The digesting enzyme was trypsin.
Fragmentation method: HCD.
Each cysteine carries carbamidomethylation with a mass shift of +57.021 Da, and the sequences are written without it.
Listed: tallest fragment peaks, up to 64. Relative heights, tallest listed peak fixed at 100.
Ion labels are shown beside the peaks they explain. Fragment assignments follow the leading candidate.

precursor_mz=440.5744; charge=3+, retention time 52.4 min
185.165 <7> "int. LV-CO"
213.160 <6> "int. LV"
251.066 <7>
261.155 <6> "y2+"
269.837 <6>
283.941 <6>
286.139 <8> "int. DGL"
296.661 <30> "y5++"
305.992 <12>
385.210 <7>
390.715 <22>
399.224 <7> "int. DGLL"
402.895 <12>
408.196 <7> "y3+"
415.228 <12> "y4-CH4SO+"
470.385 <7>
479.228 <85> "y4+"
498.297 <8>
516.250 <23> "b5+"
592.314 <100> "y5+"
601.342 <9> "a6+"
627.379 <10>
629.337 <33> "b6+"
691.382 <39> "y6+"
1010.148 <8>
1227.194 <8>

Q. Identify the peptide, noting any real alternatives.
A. VMDGLLVIAM(ox)NK - firm

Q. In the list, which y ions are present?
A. y2, y3, y4, y5 and y6.